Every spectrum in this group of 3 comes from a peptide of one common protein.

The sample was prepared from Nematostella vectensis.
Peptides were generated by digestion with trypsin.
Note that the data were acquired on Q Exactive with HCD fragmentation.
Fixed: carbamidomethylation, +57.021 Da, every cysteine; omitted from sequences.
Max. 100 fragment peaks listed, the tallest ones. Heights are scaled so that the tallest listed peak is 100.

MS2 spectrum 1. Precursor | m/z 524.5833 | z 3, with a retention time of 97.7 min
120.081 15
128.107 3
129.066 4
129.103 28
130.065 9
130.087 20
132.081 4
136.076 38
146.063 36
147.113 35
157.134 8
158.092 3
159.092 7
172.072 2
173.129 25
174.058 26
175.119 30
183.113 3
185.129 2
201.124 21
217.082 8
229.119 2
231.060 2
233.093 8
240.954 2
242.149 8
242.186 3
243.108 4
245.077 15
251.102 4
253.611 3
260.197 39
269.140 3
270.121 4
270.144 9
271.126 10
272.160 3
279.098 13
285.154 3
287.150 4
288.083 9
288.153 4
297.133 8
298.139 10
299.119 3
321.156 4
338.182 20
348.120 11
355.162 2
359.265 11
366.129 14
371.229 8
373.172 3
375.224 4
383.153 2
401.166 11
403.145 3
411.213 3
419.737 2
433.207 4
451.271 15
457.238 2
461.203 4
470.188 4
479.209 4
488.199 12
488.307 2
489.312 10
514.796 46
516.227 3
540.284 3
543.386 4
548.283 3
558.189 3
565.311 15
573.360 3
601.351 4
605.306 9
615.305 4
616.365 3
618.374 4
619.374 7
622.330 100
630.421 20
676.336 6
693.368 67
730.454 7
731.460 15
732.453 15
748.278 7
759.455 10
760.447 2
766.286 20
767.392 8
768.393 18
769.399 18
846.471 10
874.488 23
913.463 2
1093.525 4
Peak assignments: y5 = 622.330, y6 = 693.368, immonium Y = 136.076, y1 = 175.119, b7 = 766.286, y2 = 338.182, y3 = 451.271, y4 = 565.311, b3 = 366.129, b2 = 279.098, internal-LGDD = 401.166, b3-H2O = 348.120, internal-GDD = 288.083, y5-NH3 = 605.306, internal-LAG = 242.149, b7-H2O = 748.278, y6-NH3 = 676.336, b4-H2O = 461.203, a2 = 251.102, internal-AGN = 243.108, b4 = 479.209, y2-NH3 = 321.156, y10 = 1093.525, internal-GNL = 285.154, y1-NH3 = 158.092, internal-DSLG = 373.172, y4-NH3 = 548.283
Sequences that fit:
1) YDSLGDDLAGNLYR (confident, 99%)

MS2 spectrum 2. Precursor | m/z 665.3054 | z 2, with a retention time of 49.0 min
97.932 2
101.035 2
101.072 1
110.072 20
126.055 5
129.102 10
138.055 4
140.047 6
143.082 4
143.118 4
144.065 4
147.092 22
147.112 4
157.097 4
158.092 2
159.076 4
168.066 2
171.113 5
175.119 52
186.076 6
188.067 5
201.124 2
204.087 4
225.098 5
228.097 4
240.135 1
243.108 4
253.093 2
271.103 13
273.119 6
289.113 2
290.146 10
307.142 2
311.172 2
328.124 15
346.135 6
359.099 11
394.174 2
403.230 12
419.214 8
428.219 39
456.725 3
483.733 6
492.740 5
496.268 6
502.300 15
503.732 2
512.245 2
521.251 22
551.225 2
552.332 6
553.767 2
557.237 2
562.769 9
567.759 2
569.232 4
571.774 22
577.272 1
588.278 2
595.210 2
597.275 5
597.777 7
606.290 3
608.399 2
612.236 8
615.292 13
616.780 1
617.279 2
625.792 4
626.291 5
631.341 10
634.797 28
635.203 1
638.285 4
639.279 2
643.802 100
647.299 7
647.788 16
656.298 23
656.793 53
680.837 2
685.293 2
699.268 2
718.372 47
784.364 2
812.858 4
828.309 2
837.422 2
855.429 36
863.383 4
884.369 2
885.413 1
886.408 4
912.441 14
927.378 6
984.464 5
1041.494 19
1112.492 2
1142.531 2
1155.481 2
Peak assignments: p-NH3²⁺ = 656.793, y1 = 175.119, y6 = 718.372, y7²⁺ = 428.219, y7 = 855.429, p-H2O²⁺ = 656.298, y10²⁺ = 571.774, y9²⁺ = 521.251, immonium H = 110.072, y9 = 1041.494, b4-H2O = 328.124, y4 = 502.300, b3-H2O = 271.103, y11²⁺ = 615.292, y3 = 403.230, y2 = 290.146, y5 = 631.341, y10-H2O²⁺ = 562.769, b6 = 612.236, y7-H2O²⁺ = 419.214, b4 = 346.135, y8-H2O²⁺ = 483.733, y2-NH3 = 273.119, b9 = 927.378, y8 = 984.464, b2 = 188.067, internal-HS = 225.098, y8²⁺ = 492.740, internal-TG = 159.076, y11-H2O²⁺ = 606.290, b11 = 1155.481, b1 = 101.035, y9-H2O²⁺ = 512.245, y7-H2O = 837.422, y10 = 1142.531, y1-NH3 = 158.092, b3 = 289.113, b8 = 828.309, b7 = 699.268
Sequences that fit:
1) [Carbamyl]-GSTGEHSEVIDR (fairly confident, 85%)
2) none of these (doubtful, 15%)

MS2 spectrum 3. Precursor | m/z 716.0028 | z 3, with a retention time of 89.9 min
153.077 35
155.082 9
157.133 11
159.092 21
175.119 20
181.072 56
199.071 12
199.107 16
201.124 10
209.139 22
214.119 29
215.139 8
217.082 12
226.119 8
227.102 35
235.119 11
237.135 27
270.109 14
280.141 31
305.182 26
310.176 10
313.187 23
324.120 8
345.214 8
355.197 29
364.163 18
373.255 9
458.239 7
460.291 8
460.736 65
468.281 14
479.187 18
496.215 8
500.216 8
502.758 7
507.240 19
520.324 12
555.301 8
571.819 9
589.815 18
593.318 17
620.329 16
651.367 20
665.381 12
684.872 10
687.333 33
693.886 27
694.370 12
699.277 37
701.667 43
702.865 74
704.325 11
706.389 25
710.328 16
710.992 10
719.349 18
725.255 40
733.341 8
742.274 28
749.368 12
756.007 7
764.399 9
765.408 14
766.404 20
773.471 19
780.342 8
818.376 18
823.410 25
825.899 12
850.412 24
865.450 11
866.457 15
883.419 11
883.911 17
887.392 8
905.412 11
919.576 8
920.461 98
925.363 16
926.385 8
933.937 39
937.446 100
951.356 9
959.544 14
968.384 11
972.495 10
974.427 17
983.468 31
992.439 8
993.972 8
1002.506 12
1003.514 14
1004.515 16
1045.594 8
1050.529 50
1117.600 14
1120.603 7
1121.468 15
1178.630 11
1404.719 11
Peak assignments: y9 = 937.446, y13²⁺ = 702.865, b1 = 181.072, y10 = 1050.529, y17²⁺ = 933.937, a1 = 153.077, y18²⁺ = 983.468, b2 = 280.141, internal-PEK = 355.197, b6 = 742.274, y3 = 305.182, y8 = 850.412, y5 = 507.240, y11²⁺ = 589.815, p-NH3³⁺ = 710.328, y6 = 620.329, internal-PEKI = 468.281, y15²⁺ = 825.899, y7 = 749.368, y11 = 1178.630, y16²⁺ = 883.419, b8 = 968.384, y13 = 1404.719, y2-NH3 = 201.124, b4 = 496.215
Sequences that fit:
1) [Carbamyl]-HVTDMDPEKISTELSDSAK (fairly confident, 85%)
2) none of these (doubtful, 15%)

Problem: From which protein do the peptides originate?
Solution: Arginine kinase 1 (NEMVEDRAFT_v1g79604, A7RER2).

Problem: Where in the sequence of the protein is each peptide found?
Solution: HVTDMDPEKISTELSDSAK (123-141), YDSLGDDLAGNLYR (180-193), GSTGEHSEVIDR (344-355).

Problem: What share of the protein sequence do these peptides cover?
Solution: The peptides cover 45 of the 396 residues, i.e. 11%.